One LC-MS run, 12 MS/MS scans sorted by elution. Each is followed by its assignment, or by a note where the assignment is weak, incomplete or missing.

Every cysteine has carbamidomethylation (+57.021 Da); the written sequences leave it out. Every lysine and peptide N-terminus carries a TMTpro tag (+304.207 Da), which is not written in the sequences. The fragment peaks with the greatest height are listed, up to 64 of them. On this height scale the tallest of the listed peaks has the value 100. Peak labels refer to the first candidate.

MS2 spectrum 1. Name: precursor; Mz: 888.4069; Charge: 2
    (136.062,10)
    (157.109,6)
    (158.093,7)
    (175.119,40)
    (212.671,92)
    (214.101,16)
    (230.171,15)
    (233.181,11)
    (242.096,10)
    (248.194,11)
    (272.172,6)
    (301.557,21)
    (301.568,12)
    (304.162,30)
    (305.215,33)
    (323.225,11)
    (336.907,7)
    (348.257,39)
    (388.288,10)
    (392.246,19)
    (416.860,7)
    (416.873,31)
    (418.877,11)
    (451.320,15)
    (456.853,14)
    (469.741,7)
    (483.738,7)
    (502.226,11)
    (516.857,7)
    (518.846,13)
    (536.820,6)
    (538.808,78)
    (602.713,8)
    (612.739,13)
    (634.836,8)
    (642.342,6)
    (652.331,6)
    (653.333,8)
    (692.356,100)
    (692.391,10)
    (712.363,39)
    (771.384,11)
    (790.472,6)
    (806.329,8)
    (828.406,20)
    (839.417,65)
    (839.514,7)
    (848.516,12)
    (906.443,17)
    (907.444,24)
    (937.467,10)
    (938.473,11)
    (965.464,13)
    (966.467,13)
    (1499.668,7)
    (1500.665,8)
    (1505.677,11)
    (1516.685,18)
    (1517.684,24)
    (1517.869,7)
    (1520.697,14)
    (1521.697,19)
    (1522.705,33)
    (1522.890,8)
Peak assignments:
ion	m/z
y1 +R	175.119
y2 +E	304.162
b1 +S	392.246
b3 +SY	642.342
b4 +E	771.384
b5 +G	828.406
b6 +H	965.464
y1-H2O	157.109
y1-NH3	158.093
y4-H3PO4	502.226
y6-H3PO4	712.363
y8-H3PO4	906.443
a6	937.467
whole tag	305.215
y8-H3PO4 M+1	907.444
a6 M+1	938.473
b6 M+1	966.467
Sequence: SSYEGHPLS[Phospho]EER at M+1 (99%)
Molecular formula: C66[13C]7H113N18[15N]2O29P
Calculated mass: 1773.7895 Da
Cleavages seen: 7 of 11

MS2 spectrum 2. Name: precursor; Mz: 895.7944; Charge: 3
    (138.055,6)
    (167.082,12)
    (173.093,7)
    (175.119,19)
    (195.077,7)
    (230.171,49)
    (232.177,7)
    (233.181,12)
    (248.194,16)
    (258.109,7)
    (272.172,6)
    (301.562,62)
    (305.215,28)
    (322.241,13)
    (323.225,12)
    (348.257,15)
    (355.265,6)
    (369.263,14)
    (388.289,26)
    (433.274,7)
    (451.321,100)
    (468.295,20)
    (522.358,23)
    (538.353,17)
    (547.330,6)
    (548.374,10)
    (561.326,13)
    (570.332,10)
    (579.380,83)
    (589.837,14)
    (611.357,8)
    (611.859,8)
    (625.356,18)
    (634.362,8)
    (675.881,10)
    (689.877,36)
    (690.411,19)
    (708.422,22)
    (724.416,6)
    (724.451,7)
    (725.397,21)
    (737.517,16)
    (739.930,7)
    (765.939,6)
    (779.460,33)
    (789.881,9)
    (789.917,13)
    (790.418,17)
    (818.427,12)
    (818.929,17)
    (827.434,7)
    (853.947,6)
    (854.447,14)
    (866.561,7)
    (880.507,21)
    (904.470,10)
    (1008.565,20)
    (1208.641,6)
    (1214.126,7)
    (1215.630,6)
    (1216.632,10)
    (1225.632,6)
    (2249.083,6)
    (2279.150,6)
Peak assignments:
ion	m/z
y1 +K	451.321
y2 +A	522.358
y3 +G	579.380
y4 +E	708.422
y5 +A	779.460
y6 +T	880.507
y8 +GA	1008.565
y10 +AE	1208.641
b1 +K	737.517
b1(2+)	369.263
b2 +E	866.561
y4-H2O	690.411
b3-H3PO4(2+)	468.295
b5-H3PO4(2+)	561.326
b6-H3PO4(2+)	589.837
b7-H3PO4(2+)	625.356
b8-H3PO4(2+)	689.877
b9-H3PO4(2+)	725.397
b10-H3PO4(2+)	789.917
b11-H3PO4(2+)	818.427
b12-H3PO4(2+)	853.947
b13-H3PO4(2+)	904.470
internal-AT	173.093
internal-EGA	258.109
whole tag	305.215
b10-H3PO4(2+) M+1	790.418
b11-H3PO4(2+) M+1	818.929
b12-H3PO4(2+) M+1	854.447
Sequence: KES[Phospho]GEGAEAEGATAEGAK at M+1 (99%)
Molecular formula: C91[13C]21H186N23[15N]6O43P
Calculated mass: 2683.3524 Da
Cleavages seen: 10 of 17

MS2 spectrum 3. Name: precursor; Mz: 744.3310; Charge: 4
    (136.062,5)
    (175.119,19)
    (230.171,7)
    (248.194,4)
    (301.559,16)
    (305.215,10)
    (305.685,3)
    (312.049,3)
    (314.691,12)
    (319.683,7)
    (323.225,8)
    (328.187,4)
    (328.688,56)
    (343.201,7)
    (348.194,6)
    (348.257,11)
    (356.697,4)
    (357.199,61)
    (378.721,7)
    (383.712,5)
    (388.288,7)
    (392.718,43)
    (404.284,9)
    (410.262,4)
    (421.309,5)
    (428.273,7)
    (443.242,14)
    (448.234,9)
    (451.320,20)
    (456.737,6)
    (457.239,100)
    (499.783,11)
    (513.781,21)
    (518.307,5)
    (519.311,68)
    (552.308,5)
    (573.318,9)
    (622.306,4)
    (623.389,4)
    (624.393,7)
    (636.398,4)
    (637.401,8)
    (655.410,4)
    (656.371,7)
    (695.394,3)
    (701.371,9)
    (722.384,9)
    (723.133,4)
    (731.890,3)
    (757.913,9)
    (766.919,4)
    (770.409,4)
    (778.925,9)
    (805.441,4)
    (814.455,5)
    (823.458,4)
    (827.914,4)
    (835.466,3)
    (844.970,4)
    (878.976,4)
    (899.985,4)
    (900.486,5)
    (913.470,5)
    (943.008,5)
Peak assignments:
ion	m/z
y1 +R	175.119
y3 +PR	428.273
b1 +V	404.284
b2 +D	519.311
b3 +H	656.371
b3(2+)	328.688
b4(2+) +G	357.199
b5(2+) +A	392.718
b6 +E	913.470
b6(2+)	457.239
b7(2+) +I	513.781
y3-H2O	410.262
b3-H2O(2+)	319.683
b4-H2O(2+)	348.194
b5-H2O(2+)	383.712
b6-H2O(2+)	448.234
internal-ITQ	343.201
whole tag	305.215
Sequence: VDHGAEIITQS[Phospho]PSRS[Phospho]S[Phospho]VAS[Phospho]PRR (15%); VDHGAEIITQS[Phospho]PS[Phospho]RS[Phospho]SVAS[Phospho]PRR (15%); VDHGAEIITQS[Phospho]PS[Phospho]RSS[Phospho]VAS[Phospho]PRR (10%); VDHGAEIIT[Phospho]QS[Phospho]PSRS[Phospho]SVAS[Phospho]PRR (10%); something unlisted (50%)

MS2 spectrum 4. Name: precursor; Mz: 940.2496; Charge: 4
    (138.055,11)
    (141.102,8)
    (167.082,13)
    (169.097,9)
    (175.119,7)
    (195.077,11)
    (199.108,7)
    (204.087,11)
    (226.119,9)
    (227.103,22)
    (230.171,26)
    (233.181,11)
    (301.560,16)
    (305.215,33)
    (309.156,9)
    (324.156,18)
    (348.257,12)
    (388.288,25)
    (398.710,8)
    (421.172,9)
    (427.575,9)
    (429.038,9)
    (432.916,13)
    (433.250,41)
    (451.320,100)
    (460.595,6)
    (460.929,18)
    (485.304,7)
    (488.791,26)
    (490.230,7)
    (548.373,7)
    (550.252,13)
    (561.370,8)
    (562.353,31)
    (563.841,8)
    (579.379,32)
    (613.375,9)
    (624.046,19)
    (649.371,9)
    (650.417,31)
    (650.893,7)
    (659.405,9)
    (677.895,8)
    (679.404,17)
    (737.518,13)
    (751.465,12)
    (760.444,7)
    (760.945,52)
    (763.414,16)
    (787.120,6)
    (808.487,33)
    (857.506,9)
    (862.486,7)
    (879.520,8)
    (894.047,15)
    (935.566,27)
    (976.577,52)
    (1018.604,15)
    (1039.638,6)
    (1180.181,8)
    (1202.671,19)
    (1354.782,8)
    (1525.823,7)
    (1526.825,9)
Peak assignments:
ion	m/z
y1 +K	451.320
y2 +Q	579.379
y3 +A	650.417
y4 +T	751.465
y5 +G	808.487
y6 +A	879.520
y7 +P	976.577
y7(2+)	488.791
y9 +PE	1202.671
y12 +PPE	1525.823
y12(2+)	763.414
b1 +K	737.518
b4 +TSN	1039.638
b5(2+) +S	563.841
b6(2+) +V	613.375
b7 +E	1354.782
b7(2+)	677.895
b8(2+) +K	894.047
y2-H2O	561.370
y2-NH3	562.353
b9-H3PO4(2+)	935.566
internal-PA-CO	141.102
internal-PA	169.097
internal-PE-CO	199.108
internal-PAG	226.119
internal-PE	227.103
internal-PPE	324.156
internal-PPEPE	550.252
whole tag	305.215
y12 M+1	1526.825
Sequence: KTSNSVEKT[Phospho]PS[Phospho]PPEPEPAGTAQK at M+1 (99%)
Molecular formula: C133[13C]28H268N32[15N]8O56P2
Calculated mass: 3755.9530 Da
Cleavages seen: 15 of 22

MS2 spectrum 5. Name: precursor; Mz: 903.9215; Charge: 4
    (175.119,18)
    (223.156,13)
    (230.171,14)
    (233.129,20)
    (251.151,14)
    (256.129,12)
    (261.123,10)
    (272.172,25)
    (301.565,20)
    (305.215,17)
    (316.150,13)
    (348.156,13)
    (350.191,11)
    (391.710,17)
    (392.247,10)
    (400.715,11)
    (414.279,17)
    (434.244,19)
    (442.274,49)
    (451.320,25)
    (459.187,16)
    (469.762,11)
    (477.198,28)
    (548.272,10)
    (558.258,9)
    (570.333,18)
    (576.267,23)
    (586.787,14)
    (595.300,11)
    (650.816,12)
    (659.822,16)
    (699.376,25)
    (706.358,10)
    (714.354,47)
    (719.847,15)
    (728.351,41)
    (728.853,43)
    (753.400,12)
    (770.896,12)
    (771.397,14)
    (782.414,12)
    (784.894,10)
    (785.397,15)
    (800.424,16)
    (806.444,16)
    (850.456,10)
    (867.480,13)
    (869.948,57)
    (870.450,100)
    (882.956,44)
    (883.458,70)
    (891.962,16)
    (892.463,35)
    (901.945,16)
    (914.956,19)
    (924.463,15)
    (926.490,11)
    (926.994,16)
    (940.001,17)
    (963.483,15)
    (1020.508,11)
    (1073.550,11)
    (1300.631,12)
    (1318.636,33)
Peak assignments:
ion	m/z
y1 +R	175.119
y2 +P	272.172
b1 +H	442.274
b2 +Q	570.333
b3 +E	699.376
b3(2+)	350.191
b4 +T	800.424
b4(2+)	400.715
b5 +Y	963.483
b6 +G	1020.508
y8-CH4SO	867.480
b4-H2O	782.414
b4-H2O(2+)	391.710
b9-H3PO4	1318.636
b9-H3PO4(2+)	659.822
b10-H3PO4(2+)	728.351
b11-H3PO4(2+)	784.894
b13-H3PO4(2+)	914.956
a1	414.279
internal-PGT	256.129
internal-SEV	316.150
internal-PYS	348.156
internal-PYSE	477.198
internal-PYSEV	576.267
whole tag	305.215
b10-H3PO4(2+) M+1	728.853
b11-H3PO4(2+) M+1	785.397
Sequence: HQETYGS[Phospho]TQHLPYSEVVTS[Phospho]APGTM[Oxidation]TRPR at M+2 (15%); HQETYGS[Phospho]TQHLPYS[Phospho]EVVTSAPGTM[Oxidation]TRPR at M+2 (10%); HQETYGS[Phospho]TQHLPYSEVVT[Phospho]SAPGTM[Oxidation]TRPR at M+2 (10%); HQETYGS[Phospho]TQHLPYSEVVTSAPGTM[Oxidation]T[Phospho]RPR at M+2 (10%); something unlisted (55%)

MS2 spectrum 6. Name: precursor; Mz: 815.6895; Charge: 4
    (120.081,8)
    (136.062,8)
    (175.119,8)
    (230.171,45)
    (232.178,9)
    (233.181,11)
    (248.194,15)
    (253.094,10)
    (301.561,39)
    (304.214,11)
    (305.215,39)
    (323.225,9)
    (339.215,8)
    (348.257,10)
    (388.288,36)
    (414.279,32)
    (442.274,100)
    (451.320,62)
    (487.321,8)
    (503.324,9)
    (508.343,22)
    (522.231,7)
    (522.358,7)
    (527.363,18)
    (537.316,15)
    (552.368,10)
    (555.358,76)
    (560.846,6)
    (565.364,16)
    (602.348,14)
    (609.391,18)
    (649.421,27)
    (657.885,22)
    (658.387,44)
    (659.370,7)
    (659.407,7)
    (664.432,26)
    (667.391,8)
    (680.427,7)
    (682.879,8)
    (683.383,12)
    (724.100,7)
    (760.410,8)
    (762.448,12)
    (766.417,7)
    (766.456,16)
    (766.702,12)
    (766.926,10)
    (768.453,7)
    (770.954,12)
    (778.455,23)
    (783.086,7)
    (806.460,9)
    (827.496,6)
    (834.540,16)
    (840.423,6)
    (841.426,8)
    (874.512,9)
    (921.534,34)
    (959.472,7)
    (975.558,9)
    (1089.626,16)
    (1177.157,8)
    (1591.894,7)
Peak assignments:
ion	m/z
y1 +K	451.320
y2 +G	508.343
y3 +T	609.391
y4 +A	680.427
y7 +PGS	921.534
y9 +PA	1089.626
y12(2+) +PEK	874.512
b1 +H	442.274
b2 +L	555.358
b5-H3PO4	778.455
a1	414.279
a2	527.363
internal-PEK	659.407
internal-PEKPA	827.496
internal-T[Phospho]PEK	840.423
whole tag	305.215
internal-T[Phospho]PEK M+1	841.426
Sequence: HLPGS[Phospho]PSIRT[Phospho]PEKPAPGSATGK at M+2 (60%); HLPGS[Phospho]PS[Phospho]IRTPEKPAPGSATGK at M+2 (20%); HLPGSPS[Phospho]IRT[Phospho]PEKPAPGSATGK at M+2 (5%)

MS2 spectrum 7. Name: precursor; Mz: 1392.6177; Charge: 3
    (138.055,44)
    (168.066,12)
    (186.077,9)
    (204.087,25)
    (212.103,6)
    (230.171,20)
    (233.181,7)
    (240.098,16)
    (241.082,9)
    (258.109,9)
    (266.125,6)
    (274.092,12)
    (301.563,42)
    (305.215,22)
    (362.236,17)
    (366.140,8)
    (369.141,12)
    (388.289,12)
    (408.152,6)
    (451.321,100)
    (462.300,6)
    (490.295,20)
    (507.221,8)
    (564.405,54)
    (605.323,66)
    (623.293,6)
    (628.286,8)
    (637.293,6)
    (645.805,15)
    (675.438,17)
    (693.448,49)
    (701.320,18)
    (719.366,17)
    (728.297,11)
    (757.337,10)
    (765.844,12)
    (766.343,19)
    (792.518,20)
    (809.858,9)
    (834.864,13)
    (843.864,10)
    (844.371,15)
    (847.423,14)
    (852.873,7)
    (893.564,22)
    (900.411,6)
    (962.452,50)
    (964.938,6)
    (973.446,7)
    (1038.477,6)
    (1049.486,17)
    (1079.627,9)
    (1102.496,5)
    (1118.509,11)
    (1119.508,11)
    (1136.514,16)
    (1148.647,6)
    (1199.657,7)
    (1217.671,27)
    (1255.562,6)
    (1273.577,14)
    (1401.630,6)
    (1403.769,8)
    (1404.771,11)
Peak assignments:
ion	m/z
y1 +K	451.321
y2 +L	564.405
y3 +E	693.448
y4 +V	792.518
y5 +T	893.564
y7 +GE	1079.627
b1 +G	362.236
b2 +Q	490.295
b3 +D	605.323
b4 +N	719.366
b5 +Q	847.423
b6 +D	962.452
b7 +S	1049.486
b8 +S	1136.514
b9 +H	1273.577
b9(2+)	637.293
b10 +Q	1401.630
b10(2+)	701.320
b11(2+) +E	765.844
b13(2+) +SS	852.873
b15(2+) +LQ	973.446
y3-H2O	675.438
y8-H3PO4	1148.647
b8-H2O	1118.509
b9-H2O	1255.562
b9-H2O(2+)	628.286
b13-H2O(2+)	843.864
b14-H2O(2+)	900.411
b15-NH3(2+)	964.938
a2	462.300
internal-QE-H2O	240.098
internal-QE	258.109
internal-HQ	266.125
whole tag	305.215
b11(2+) M+1	766.343
b13-H2O(2+) M+1	844.371
b8-H2O M+1	1119.508
Sequence: GQDNQDSSHQESSLQQEAGEDSVS[Phospho]S[Phospho]GETVELK at M+2 (35%); GQDNQDSSHQESSLQQEAGEDS[Phospho]VSS[Phospho]GETVELK at M+2 (25%); GQDNQDSSHQESS[Phospho]LQQEAGEDSVSS[Phospho]GETVELK at M+2 (10%); GQDNQDSSHQES[Phospho]SLQQEAGEDSVSS[Phospho]GETVELK at M+2 (10%); something unlisted (20%)

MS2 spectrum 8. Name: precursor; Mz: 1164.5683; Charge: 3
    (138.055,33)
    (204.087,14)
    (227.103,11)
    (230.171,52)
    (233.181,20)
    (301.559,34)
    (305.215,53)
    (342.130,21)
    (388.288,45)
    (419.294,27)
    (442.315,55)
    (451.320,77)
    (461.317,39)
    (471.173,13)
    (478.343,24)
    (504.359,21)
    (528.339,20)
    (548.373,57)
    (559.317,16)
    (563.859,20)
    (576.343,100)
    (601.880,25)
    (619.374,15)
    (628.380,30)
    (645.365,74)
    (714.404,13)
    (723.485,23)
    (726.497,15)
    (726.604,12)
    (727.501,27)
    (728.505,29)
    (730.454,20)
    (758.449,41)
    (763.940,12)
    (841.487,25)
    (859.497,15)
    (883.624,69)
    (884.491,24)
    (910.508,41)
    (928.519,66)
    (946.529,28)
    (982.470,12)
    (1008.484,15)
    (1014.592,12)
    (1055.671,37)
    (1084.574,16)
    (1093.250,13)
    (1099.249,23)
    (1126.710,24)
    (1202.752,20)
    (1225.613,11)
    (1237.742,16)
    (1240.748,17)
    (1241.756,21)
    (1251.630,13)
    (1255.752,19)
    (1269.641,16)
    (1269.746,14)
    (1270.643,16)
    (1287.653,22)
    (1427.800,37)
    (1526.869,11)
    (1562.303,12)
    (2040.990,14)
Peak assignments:
ion	m/z
y1 +K	451.320
y2 +K	883.624
y2(2+)	442.315
y4 +GD	1055.671
y4(2+)	528.339
y5 +A	1126.710
y5(2+)	563.859
y6 +E	1255.752
y6(2+)	628.380
y8 +GD	1427.800
y8(2+)	714.404
y9 +V	1526.869
y9(2+)	763.940
b1 +R	461.317
b2 +D	576.343
y6-H2O	1237.742
y6-H2O(2+)	619.374
b2-NH3	559.317
b3-H3PO4	645.365
b4-H3PO4	758.449
b5-H3PO4	859.497
internal-PE	227.103
internal-PED	342.130
internal-PEDE	471.173
whole tag	305.215
Sequence: RDS[Phospho]LTS[Phospho]PEDELGAEVGDEAGDKK at M+1 (70%); RDSLT[Phospho]S[Phospho]PEDELGAEVGDEAGDKK at M+1 (30%)

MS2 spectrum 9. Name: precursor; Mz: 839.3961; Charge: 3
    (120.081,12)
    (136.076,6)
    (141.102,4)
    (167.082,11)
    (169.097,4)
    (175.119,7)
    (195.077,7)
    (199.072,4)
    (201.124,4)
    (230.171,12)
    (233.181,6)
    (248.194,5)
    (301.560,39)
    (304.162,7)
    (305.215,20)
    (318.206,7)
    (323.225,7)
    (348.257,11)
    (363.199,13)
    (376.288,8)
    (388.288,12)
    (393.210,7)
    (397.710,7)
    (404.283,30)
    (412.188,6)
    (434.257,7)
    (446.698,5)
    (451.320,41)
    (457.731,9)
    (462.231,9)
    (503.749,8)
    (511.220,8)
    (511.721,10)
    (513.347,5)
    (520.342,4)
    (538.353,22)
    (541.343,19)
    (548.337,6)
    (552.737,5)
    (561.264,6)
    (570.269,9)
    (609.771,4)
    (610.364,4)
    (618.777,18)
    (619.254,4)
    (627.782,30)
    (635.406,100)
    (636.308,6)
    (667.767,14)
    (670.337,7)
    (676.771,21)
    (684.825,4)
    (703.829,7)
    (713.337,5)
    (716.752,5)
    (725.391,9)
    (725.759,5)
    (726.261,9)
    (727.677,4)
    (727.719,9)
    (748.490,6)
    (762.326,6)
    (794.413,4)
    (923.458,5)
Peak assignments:
ion	m/z
y1 +K	451.320
y2 +S	538.353
y3 +P	635.406
y3(2+)	318.206
y4 +I	748.490
b1 +V	404.283
b2 +H	541.343
b4(2+) +S[Phospho]D	412.188
b9(2+)	725.759
y2-H2O	520.342
b3-H3PO4	610.364
b4-H3PO4	725.391
b4-H3PO4(2+)	363.199
b5-H3PO4(2+)	446.698
b6-H3PO4(2+)	511.220
b8-H3PO4(2+)	619.254
b9-H3PO4(2+)	676.771
b9-H2O(2+)	716.752
a1	376.288
a2	513.347
immonium F	120.081
whole tag	305.215
b6-H3PO4(2+) M+1	511.721
b9(2+) M+1	726.261
Sequence: VHS[Phospho]DS[Phospho]ETDDIGFIPSK at M+1 (98%)
Molecular formula: C91[13C]14H167N21[15N]4O41P2
Calculated mass: 2514.1578 Da
Cleavages seen: 8 of 15

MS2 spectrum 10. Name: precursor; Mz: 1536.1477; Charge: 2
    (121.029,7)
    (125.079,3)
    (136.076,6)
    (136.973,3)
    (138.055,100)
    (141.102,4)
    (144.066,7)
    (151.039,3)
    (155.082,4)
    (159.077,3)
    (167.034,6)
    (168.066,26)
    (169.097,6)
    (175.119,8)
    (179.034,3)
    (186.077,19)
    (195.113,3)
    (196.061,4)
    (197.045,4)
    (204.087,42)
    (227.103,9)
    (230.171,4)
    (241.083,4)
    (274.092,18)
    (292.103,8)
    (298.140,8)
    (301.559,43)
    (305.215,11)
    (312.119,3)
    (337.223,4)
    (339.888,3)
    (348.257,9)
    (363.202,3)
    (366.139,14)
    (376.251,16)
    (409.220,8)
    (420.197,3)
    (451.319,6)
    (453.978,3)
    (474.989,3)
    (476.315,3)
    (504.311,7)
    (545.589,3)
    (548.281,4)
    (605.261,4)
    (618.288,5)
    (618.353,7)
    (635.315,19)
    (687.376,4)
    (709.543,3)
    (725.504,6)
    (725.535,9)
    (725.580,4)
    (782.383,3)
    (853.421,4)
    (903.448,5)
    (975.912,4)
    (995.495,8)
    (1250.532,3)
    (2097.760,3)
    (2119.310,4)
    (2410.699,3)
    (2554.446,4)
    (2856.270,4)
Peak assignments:
ion	m/z
y1 +R	175.119
y3 +AY	409.220
y5 +PE	635.315
y6 +F	782.383
y7 +A	853.421
y9 +AA	995.495
b1 +A	376.251
b2 +Q	504.311
b3 +N	618.353
y5-NH3	618.288
b4-H3PO4	687.376
b6-H3PO4	903.448
a1	348.257
a2	476.315
immonium Y	136.076
whole tag	305.215
Sequence: AQNS[Phospho]TDSAAEEEEEAEAAAFPEAYR at M+1 (70%); AQNST[Phospho]DSAAEEEEEAEAAAFPEAYR at M+1 (15%); something unlisted (15%)

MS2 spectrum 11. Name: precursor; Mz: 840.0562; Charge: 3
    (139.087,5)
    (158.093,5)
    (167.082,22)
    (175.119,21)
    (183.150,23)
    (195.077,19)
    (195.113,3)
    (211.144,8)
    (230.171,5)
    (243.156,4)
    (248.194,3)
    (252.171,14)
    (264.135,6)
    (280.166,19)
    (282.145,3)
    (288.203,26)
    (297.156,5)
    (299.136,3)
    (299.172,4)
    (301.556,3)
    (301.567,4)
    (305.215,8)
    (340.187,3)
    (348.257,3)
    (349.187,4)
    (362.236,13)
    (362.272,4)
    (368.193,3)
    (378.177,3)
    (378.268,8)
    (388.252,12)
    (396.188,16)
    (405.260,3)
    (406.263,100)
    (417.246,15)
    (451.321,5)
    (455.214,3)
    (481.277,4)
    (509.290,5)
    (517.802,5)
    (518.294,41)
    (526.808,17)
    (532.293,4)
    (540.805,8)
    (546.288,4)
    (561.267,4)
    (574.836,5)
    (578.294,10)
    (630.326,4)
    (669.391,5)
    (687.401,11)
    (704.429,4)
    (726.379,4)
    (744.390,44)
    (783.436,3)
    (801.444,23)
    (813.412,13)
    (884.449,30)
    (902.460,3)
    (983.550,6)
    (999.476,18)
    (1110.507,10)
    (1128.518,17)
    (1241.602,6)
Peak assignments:
ion	m/z
y1 +R	175.119
y2 +L	288.203
y3 +E	417.246
y4 +E	546.288
y6 +PT	744.390
b1 +T	406.263
b4 +PPS	687.401
b5 +N	801.444
y1-NH3	158.093
y6-H2O	726.379
y7-H3PO4	813.412
y8-H3PO4	884.449
y9-H3PO4	999.476
y10-H3PO4	1128.518
y11-H3PO4	1241.602
b4-H2O	669.391
b5-H2O	783.436
b7-H3PO4	983.550
a1	378.268
internal-PI-CO	183.150
internal-PP	195.113
internal-PI	211.144
internal-PPS-H2O	264.135
internal-PPS	282.145
internal-PSN	299.136
internal-PIE	340.187
internal-PPSN	396.188
internal-PIED	455.214
whole tag	305.215
Sequence: TPPSNLS[Phospho]PIEDAS[Phospho]PTEELR at M+1 (99%)
Molecular formula: C95[13C]7H168N24[15N]2O43P2
Calculated mass: 2516.1409 Da
Cleavages seen: 8 of 18

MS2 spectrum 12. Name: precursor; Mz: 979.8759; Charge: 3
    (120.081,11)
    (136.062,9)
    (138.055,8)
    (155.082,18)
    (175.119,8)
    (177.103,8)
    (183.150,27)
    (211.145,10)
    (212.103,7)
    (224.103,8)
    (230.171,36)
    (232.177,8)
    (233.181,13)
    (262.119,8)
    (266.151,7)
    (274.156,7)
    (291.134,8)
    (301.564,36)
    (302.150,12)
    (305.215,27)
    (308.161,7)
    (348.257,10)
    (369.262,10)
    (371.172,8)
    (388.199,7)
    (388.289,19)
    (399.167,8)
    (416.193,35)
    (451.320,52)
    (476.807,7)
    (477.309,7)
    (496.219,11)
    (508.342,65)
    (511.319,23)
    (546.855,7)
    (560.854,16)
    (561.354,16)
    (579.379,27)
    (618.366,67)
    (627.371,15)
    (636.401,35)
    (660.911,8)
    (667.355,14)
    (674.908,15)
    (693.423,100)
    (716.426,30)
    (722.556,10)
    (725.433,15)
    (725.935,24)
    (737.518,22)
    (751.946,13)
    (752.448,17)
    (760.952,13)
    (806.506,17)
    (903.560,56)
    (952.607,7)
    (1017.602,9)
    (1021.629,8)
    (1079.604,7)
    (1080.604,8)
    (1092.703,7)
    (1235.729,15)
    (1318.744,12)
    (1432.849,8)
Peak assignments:
ion	m/z
y1 +K	451.320
y2 +G	508.342
y3 +A	579.379
y4 +G	636.401
y5 +G	693.423
y6 +L	806.506
y7 +P	903.560
y8 +N	1017.602
y11 +PGF	1318.744
b1 +K	737.518
b1(2+)	369.262
b3 +SQ	952.607
b3(2+)	476.807
b6(2+) +S[Phospho]VD	667.355
b4-H3PO4	1021.629
b4-H3PO4(2+)	511.319
b5-H3PO4(2+)	560.854
b6-H3PO4	1235.729
b6-H3PO4(2+)	618.366
b7-H3PO4(2+)	674.908
b8-H3PO4(2+)	725.433
b9-H3PO4(2+)	760.952
internal-PG	155.082
internal-PL-CO	183.150
internal-PL	211.145
internal-NP	212.103
internal-FN	262.119
internal-PGF	302.150
internal-PGFN	416.193
immonium F	120.081
whole tag	305.215
b3(2+) M+1	477.309
b5-H3PO4(2+) M+1	561.354
b8-H3PO4(2+) M+1	725.935
Sequence: KSQS[Phospho]VDITAPGFNPLGGAGK at M+1 (99%)
Molecular formula: C109[13C]21H214N27[15N]6O40P
Calculated mass: 2935.5990 Da
Cleavages seen: 12 of 19

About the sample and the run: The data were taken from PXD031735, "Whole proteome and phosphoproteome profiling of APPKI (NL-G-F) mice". The specimen is from Mus musculus. Sample conditions: material: brain. Digestion enzyme: trypsin. Instrument and fragmentation method: Q Exactive HF, HCD.